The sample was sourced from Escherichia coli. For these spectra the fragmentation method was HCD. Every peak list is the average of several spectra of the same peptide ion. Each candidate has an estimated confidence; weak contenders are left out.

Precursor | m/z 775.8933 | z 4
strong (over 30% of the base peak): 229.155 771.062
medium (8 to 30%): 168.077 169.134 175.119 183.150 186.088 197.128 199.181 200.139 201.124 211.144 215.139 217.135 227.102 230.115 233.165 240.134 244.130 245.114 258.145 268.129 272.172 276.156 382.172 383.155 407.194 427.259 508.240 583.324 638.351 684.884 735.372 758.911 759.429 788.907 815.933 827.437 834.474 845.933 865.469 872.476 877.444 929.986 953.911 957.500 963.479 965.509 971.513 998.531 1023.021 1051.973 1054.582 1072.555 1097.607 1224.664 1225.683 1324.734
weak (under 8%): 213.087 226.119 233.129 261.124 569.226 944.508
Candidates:
  MEQNLRQGVDADINGLRQVLDNLTMEK | very strong, 99%
Elemental formula: C128H218N40O45S2 | Intensity explained: 20% | Residues whose order the peaks leave open: M1-G8, G15-V19, L20-D21, N22-L23, E26-K27
Peak identities: 1023.02 -> y18 2+, 929.99 -> y16 2+, 965.51 -> y17 2+, 815.93 -> y14 2+, 872.48 -> y15 2+, 407.19 -> y3, 735.37 -> y6, 276.16 -> y2, 508.24 -> y4, 758.91 -> y13 2+, 1072.56 -> y19 2+, 963.48 -> y8, 258.15 -> y2-H2O